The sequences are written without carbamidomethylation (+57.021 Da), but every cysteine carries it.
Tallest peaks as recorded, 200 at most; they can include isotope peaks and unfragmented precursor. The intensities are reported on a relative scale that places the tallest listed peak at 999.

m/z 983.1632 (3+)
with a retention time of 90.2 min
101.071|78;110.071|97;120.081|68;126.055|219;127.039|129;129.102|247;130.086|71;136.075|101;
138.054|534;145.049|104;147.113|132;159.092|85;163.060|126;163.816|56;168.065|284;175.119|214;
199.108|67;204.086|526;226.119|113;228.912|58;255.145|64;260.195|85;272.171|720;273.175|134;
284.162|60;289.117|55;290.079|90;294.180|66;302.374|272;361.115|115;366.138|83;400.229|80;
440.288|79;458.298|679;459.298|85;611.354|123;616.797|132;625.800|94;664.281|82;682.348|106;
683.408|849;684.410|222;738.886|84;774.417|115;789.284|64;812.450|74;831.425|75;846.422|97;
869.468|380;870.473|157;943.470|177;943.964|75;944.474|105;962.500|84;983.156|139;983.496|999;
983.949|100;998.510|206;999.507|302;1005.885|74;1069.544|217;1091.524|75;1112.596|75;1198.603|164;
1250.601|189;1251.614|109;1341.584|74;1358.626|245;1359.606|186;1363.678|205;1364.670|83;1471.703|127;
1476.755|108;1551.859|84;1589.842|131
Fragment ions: y1 +K 147.113 | y2 +I 260.195 | y4 +PT 458.298 | y6 +PQ 683.408 | y7 +E 812.450 | y8 +G 869.468 | y9 +E 998.510 | y10 +A 1069.544 | y11 +E 1198.603 | y12 +C 1358.626 | y13 +L 1471.703 | b6 611.354 | b7 +Y 774.417 | b9 +ST 962.500 | b13 1250.601 | b13++ 625.800 | b14 +I 1363.678 | b14++ 682.348 | b15 +L 1476.755 | b15++ 738.886 | b16 +L 1589.842 | y1-H2O 129.102 | y1-NH3 130.086 | y4-H2O 440.288 | y12-NH3 1341.584 | b13-H2O++ 616.797 | precursor+++ 983.156 | int. PT 199.108 | int. PQ 226.119 | int. GSSG 289.117 | int. CE 290.079 | int. CEA 361.115 | Imm-Q 101.071 | Imm-Y 136.075 | y4 iso1 459.298 | y6 iso1 684.410 | y8 iso1 870.473 | b13 iso1 1251.614 | b14 iso1 1364.670
Top candidate: KPQSAVYSTGSSGILLCEAEGEPQPTIK, probability 99%
Modifications: only the fixed ones; Elemental formula: C127H207N33O45S; Calculated mass: 2946.4645 Da; Bond coverage: 16 of 27; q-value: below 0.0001; From protein: Neural cell adhesion molecule L1-like protein (Chl1, P70232); Protein positions: 336-363; Precursor neutral mass: 2946.468 Da; Residues whose order the peaks leave open: K1-V6, S8-T9, G10-G13, P23-Q24, P25-T26

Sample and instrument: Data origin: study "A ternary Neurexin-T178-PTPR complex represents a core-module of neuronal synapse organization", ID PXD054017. Species listed for the study: Mus musculus and Rattus norvegicus. The sample: material: brain membrane fraction; treatment: none (input membranes); method: Q Exactive HF-X, HCD top25. The digestion used trypsin. Tandem mass spectra were obtained by HCD.